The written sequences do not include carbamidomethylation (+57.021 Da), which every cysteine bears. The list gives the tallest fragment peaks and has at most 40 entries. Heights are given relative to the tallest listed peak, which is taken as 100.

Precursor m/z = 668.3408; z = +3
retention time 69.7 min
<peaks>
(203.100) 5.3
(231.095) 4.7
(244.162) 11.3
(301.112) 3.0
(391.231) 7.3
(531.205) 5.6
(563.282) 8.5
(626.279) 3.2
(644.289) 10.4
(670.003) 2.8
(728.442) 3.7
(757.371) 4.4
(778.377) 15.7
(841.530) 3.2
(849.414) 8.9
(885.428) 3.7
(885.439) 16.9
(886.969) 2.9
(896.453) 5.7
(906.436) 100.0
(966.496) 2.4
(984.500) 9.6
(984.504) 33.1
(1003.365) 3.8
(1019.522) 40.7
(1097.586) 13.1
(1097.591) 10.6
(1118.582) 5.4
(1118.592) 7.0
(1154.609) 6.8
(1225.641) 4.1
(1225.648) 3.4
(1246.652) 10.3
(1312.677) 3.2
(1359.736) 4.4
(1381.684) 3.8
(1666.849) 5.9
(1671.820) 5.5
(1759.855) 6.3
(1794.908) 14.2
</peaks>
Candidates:
  TEQGDLLQVLGASQGDFPK: 0.99
Chemical formula: C87H139N23O31 | Mass error: -0.1 ppm | Matched intensity: 71% | Bonds covered: 13 of 18 | Precursor neutral mass: 2002.001 Da
Annotated peaks:
- 203.100: a2
- 231.095: b2
- 244.162: y2
- 391.231: y3
- 531.205: b5
- 563.282: y5
- 626.279: b6-H2O
- 644.289: b6
- 757.371: b7
- 778.377: y7
- 849.414: y8
- 885.428: b8
- 886.969: y17²⁺
- 906.436: y9
- 966.496: b9-H2O
- 984.500: b9
- 1019.522: y10
- 1097.586: b10
- 1118.582: y11
- 1154.609: b11
- 1225.641: b12
- 1246.652: y12
- 1312.677: b13
- 1359.736: y13
- 1759.855: b17

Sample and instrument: The sample was taken from Cuniculiplasma divulgatum. Conditions of this sample: strain: S5 (JCM 30642T); material: cells; medium: modified DSMZ medium 88. The proteins were cleaved with trypsin.